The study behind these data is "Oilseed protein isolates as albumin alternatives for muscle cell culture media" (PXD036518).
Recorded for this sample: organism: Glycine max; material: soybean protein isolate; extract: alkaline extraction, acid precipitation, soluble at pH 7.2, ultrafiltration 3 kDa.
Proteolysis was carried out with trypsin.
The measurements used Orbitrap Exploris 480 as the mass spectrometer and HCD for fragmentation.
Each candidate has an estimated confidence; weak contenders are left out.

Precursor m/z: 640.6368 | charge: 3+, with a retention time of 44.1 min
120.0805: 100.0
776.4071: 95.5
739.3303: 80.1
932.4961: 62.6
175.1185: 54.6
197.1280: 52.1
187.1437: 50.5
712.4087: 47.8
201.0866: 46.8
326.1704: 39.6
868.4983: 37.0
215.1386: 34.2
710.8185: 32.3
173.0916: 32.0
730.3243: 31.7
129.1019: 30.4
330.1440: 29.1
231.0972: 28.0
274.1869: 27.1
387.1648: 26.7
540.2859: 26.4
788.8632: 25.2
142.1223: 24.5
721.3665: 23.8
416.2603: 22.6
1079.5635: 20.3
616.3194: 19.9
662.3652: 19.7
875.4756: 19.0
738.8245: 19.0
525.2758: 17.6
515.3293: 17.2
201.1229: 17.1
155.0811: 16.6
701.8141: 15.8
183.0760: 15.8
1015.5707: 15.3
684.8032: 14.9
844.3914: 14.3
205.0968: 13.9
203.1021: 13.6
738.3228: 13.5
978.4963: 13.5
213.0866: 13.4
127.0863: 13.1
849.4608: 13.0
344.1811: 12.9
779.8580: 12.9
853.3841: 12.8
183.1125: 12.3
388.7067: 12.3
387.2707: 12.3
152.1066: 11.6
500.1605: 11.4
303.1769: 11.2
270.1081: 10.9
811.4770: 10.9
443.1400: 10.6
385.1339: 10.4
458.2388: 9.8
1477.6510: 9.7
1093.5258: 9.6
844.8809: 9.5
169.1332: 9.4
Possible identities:
#1 LTEVGPDDDEKSW[Dioxidation]LQR, 0.90
PTMs: dioxidation on W13 | Formula: C81H126N22O32 | Explained intensity: 38% | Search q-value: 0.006 | Measured neutral mass: 1918.889 Da | Stretches of unproven order: L1-T2, P6-D8, S12-W13
Ion assignments:
120.0805: 100.0 [none]
776.4071: 95.5 [none]
739.3303: 80.1 [y12(2+)]
932.4961: 62.6 [none]
175.1185: 54.6 [y1]
197.1280: 52.1 [b2-H2O]
187.1437: 50.5 [a2]
712.4087: 47.8 [none]
201.0866: 46.8 [none]
326.1704: 39.6 [b3-H2O]
868.4983: 37.0 [none]
215.1386: 34.2 [b2]
710.8185: 32.3 [y11(2+)]
173.0916: 32.0 [none]
730.3243: 31.7 [y12-H2O(2+)]
129.1019: 30.4 [none]
330.1440: 29.1 [none]
231.0972: 28.0 [none]
274.1869: 27.1 [none]
387.1648: 26.7 [none]
540.2859: 26.4 [none]
788.8632: 25.2 [y13(2+)]
142.1223: 24.5 [none]
721.3665: 23.8 [y5]
416.2603: 22.6 [y3]
1079.5635: 20.3 [none]
616.3194: 19.9 [y4-H2O]
662.3652: 19.7 [none]
875.4756: 19.0 [none]
738.8245: 19.0 [none]
525.2758: 17.6 [none]
515.3293: 17.2 [none]
201.1229: 17.1 [none]
155.0811: 16.6 [none]
701.8141: 15.8 [y11-H2O(2+)]
183.0760: 15.8 [none]
1015.5707: 15.3 [none]
684.8032: 14.9 [none]
844.3914: 14.3 [none]
205.0968: 13.9 [none]
203.1021: 13.6 [none]
738.3228: 13.5 [none]
978.4963: 13.5 [y7]
213.0866: 13.4 [none]
127.0863: 13.1 [none]
849.4608: 13.0 [y6]
344.1811: 12.9 [b3]
779.8580: 12.9 [y13-H2O(2+)]
853.3841: 12.8 [y14(2+)]
183.1125: 12.3 [none]
388.7067: 12.3 [none]
387.2707: 12.3 [none]
152.1066: 11.6 [none]
500.1605: 11.4 [none]
303.1769: 11.2 [y2]
270.1081: 10.9 [internal GPD]
811.4770: 10.9 [none]
443.1400: 10.6 [internal PDDD]
385.1339: 10.4 [internal GPDD]
458.2388: 9.8 [none]
1477.6510: 9.7 [y12]
1093.5258: 9.6 [y8]
844.8809: 9.5 [none]
169.1332: 9.4 [none]